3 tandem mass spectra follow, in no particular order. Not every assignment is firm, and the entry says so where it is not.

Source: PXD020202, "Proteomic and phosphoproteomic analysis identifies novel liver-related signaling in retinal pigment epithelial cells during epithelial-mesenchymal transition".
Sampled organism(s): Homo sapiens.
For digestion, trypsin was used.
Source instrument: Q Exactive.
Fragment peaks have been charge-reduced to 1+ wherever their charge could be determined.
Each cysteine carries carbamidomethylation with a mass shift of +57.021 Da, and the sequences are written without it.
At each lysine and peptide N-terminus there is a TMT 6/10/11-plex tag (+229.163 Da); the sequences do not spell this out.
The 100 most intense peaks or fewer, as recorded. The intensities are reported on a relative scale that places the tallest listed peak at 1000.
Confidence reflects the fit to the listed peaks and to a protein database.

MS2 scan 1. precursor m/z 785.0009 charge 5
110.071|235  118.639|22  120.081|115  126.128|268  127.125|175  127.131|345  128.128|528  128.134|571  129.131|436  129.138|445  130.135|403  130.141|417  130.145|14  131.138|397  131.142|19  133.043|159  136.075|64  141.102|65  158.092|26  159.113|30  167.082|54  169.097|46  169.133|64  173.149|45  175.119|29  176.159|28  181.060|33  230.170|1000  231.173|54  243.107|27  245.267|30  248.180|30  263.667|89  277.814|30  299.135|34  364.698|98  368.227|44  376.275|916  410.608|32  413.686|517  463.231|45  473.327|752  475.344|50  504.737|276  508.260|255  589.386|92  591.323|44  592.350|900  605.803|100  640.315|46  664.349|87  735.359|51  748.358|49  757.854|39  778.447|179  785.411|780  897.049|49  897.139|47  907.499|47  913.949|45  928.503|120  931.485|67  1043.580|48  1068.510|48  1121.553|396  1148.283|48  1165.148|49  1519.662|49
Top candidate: RAS(ph)SDLSIASSEEDKLSQNACILESVSEK
How sure: moderate, 75%
Alternatives: RASS(ph)DLSIASSEEDKLSQNACILESVSEK - very weak, 15%
Source protein: STE20-like serine/threonine-protein kinase (SLK, Q9H2G2)
Fragment assignments, assuming the first: reporter at 126.128 | reporter at 127.125 | reporter at 127.131 | reporter at 128.128 | reporter at 128.134 | reporter at 129.131 | reporter at 129.138 | reporter at 130.135 | reporter at 130.141 | reporter at 130.145 | reporter at 131.138 | reporter at 131.142 | imm. C(cam) at 133.043 | whole tag at 230.170 | whole tag isotope at 231.173 | int. QN at 243.107 | b3-H3PO4++ at 263.667 | b5-H3PO4++ at 364.698 | y1 at 376.275 | b5++ at 413.686 | b7-H2O++ at 504.737 | y3 at 592.350 | b9++ at 605.803 | b10-H2O++ at 640.315 | b12-H2O++ at 748.358 | y5 at 778.447 | y6 at 907.499 | b7-H3PO4 at 928.503 | b8-H2O at 1121.553

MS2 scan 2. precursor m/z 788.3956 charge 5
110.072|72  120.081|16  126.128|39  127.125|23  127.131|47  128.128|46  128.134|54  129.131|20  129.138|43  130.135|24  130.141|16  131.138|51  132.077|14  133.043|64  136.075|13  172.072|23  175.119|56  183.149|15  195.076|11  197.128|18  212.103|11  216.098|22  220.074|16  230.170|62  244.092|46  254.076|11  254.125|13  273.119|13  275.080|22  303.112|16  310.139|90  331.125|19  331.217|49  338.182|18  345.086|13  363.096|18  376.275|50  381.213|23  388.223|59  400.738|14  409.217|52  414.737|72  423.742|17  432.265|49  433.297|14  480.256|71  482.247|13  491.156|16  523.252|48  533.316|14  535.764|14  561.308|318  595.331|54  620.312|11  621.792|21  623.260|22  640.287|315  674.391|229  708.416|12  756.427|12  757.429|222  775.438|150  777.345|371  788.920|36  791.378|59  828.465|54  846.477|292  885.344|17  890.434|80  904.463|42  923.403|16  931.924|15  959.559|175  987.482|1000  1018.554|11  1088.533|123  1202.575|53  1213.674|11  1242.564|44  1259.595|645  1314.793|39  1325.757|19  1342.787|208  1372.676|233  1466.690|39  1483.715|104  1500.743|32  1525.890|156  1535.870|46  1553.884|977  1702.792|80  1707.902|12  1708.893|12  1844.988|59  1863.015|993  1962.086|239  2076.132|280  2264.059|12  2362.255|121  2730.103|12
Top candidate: TTELTALLNRPNPPDVNCSDQLGNTPLHCAAYR
How sure: very strong, 99%
Alternatives: n/a
PTMs: only the fixed ones
Intensity explained: 91%
Bond coverage: 26 of 32
Source protein: Oxysterol-binding protein-related protein 1 (OSBPL1A, Q9BXW6)
Fragment assignments: imm. H at 110.072 | reporter at 126.128 | reporter at 127.125 | reporter at 127.131 | reporter at 128.128 | reporter at 128.134 | reporter at 129.131 | reporter at 129.138 | reporter at 130.135 | reporter at 130.141 | reporter at 131.138 | imm. C(cam) at 133.043 | imm. Y at 136.075 | int. GN at 172.072 | y1 at 175.119 | int. PN at 212.103 | int. NT at 216.098 | whole tag at 230.170 | int. DQ at 244.092 | int. GNT at 273.119 | int. NC at 275.080 | int. CAA at 303.112 | int. PPD at 310.139 | int. SDQ at 331.125 | b1 at 331.217 | y2 at 338.182 | int. CSD-H2O at 345.086 | int. CSD at 363.096 | y3 at 409.217 | b2 at 432.265 | y4 at 480.256 | int. NRPN at 482.247 | int. CSDQ at 491.156 | int. PPDVN at 523.252 | a3 at 533.316 | y9-H2O++ at 535.764 | b3 at 561.308 | y11-NH3++ at 621.792 | y5-NH3 at 623.260 | y5 at 640.287 | b4 at 674.391 | b5-H2O at 757.429 | b5 at 775.438 | y6 at 777.345 | b6-H2O at 828.465 | b6 at 846.477 | y7 at 890.434 | y16-NH3++ at 923.403 | y16++ at 931.924 | b7 at 959.559 | y8 at 987.482 | y9 at 1088.533 | y10 at 1202.575 | y11-NH3 at 1242.564 | y11 at 1259.595 | a10 at 1314.793 | b10-NH3 at 1325.757 | b10 at 1342.787 | y12 at 1372.676 | y13-NH3 at 1483.715 | y13 at 1500.743 | a12 at 1525.890 | b12-H2O at 1535.870 | b12 at 1553.884 | y15 at 1702.792 | b15 at 1863.015 | b16 at 1962.086 | b17 at 2076.132

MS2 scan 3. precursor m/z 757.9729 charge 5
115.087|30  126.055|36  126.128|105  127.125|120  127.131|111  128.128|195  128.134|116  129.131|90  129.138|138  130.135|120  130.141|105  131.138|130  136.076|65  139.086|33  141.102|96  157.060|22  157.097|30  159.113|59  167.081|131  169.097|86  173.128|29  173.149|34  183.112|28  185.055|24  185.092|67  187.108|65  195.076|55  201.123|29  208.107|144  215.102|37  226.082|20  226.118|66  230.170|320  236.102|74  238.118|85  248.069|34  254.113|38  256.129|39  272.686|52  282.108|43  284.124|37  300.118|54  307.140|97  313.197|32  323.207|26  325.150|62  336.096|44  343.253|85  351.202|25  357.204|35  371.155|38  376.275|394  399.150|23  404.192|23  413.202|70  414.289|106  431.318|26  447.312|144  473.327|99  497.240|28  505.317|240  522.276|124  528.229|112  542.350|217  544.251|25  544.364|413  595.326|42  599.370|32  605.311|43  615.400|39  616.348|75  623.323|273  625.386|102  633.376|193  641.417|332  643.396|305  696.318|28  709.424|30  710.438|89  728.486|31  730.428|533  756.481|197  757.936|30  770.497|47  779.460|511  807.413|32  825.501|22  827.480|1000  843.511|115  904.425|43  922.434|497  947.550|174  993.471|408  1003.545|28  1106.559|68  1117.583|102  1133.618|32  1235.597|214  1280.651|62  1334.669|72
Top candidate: LAQTLSCNYNQPSLDDVSVVDSSPASS(ph)PPAK
How sure: moderate, 75%
Alternatives: n/a
Fragment assignments: reporter at 126.128 | reporter at 127.125 | reporter at 127.131 | reporter at 128.128 | reporter at 128.134 | reporter at 129.131 | reporter at 129.138 | reporter at 130.135 | reporter at 130.141 | reporter at 131.138 | imm. Y at 136.076 | whole tag at 230.170 | int. SPA-H2O at 238.118 | int. SPA at 256.129 | y3++ at 272.686 | b1 at 343.253 | y1 at 376.275 | int. PSLD at 413.202 | b2 at 414.289 | y2 at 447.312 | int. PSLDD at 528.229 | b3 at 542.350 | y3 at 544.364 | a4 at 615.400 | b4-H2O at 625.386 | y4 at 641.417 | b4 at 643.396 | y5-H3PO4 at 710.438 | b6-H2O at 825.501 | b6 at 843.511 | b7 at 1003.545 | b8 at 1117.583 | b9 at 1280.651